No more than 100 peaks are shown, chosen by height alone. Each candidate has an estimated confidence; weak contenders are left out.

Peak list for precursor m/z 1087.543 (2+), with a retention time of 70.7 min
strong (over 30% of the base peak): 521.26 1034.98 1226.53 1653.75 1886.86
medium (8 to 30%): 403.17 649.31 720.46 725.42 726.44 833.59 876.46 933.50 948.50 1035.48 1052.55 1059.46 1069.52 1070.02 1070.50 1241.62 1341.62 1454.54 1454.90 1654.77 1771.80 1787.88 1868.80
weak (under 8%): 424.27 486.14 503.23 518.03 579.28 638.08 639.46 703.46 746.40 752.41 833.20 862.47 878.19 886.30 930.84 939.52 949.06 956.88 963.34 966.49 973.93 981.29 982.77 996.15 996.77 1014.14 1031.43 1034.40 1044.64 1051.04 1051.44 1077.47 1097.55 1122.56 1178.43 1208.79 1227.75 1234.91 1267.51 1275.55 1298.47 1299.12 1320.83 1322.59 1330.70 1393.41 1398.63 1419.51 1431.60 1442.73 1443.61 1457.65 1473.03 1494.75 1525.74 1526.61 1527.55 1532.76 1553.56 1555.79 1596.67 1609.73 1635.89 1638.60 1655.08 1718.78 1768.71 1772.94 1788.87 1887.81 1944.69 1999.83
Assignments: y3 = 403.17 | y9 = 1097.55 | y10 = 1226.53 | y12 = 1454.54 | y13 = 1525.74 | y14 = 1596.67 | y15 = 1653.75 | y16 = 1768.71 | b2 = 521.26 | b4 = 649.31 | b7 = 948.50 | b8 = 1077.47 | b9 = 1178.43 | b12 = 1555.79 | b14 = 1771.80 | b15 = 1886.86 | b16 = 1999.83 | b2-H2O = 503.23 | b8-H2O = 1059.46 | b15-H2O = 1868.80 | y6 or b5 = 720.46 | b6 or y7 = 833.59 | y11 or b10 = 1341.62 | y13 isotope = 1526.61 | y15 isotope = 1654.77 | b14 isotope = 1772.94 | b15 isotope = 1887.81
Call: [TMTpro]-TDGAALDETYLTTDDIR, probability 99%
Modified residues: a TMTpro tag on the N-terminus
Elemental formula: C86[13C]7H149N21[15N]2O36
Bonds covered: 12 of 16
From protein: Alpha-1,2-mannosidase (KY5_7375, A0A291QLQ2)
Protein positions: 736-752
Organism: Streptomyces formicae
Neutral mass: 2173.071 Da

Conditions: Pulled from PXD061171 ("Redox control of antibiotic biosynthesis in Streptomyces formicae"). Source species: Streptomyces formicae. Sample details: material: whole-cell biomass; medium: SFM agar; time: 5 days growth. enzyme=trypsin. Instrument = Orbitrap Eclipse; fragmentation = CID. The fragment scans are low resolution (about ±0.5 m/z).